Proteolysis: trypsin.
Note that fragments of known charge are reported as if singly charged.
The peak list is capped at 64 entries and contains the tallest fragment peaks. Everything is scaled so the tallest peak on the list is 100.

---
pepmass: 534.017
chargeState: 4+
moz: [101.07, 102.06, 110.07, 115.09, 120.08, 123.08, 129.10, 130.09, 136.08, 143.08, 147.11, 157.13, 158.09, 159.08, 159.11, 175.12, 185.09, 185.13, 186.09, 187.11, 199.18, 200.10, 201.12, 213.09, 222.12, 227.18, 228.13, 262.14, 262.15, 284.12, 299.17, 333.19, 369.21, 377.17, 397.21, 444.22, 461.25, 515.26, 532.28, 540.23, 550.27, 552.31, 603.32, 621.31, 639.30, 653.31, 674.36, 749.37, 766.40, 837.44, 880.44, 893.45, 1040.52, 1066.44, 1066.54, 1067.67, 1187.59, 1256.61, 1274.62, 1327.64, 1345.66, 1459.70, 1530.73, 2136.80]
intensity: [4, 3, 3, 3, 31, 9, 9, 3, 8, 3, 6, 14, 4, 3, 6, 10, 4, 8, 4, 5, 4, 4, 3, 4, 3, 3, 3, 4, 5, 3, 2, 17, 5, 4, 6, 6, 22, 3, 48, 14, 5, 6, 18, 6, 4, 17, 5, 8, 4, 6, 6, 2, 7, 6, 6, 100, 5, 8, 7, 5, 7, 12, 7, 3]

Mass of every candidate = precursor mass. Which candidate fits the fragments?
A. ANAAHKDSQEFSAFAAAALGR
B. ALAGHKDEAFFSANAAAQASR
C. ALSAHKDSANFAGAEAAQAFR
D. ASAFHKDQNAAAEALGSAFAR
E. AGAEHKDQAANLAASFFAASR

Option B. b and y ions that find a matching peak: 2 for A, 15 for B, 3 for C, 4 for D and 4 for E.

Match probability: 99%
Peak identities:
- immonium Q, 101.07
- immonium E, 102.06
- immonium H, 110.07
- int AA-CO, 115.09
- immonium F, 120.08
- int AA, 143.08
- a2, 157.13
- y1-NH3, 158.09
- int SA, 159.08
- y1, 175.12
- b2, 185.13
- int AN, 186.09
- int AQ, 200.10
- y4-H2O++, 222.12
- y2, 262.15
- y3, 333.19
- y4-NH3, 444.22
- y4, 461.25
- y5-NH3, 515.26
- y5, 532.28
- y6, 603.32
- y7, 674.36
- b9, 893.45
- b10, 1040.52
- b11, 1187.59
- b12-H2O, 1256.61
- b12, 1274.62
- b13-H2O, 1327.64
- b13, 1345.66
- b14, 1459.70
- b15, 1530.73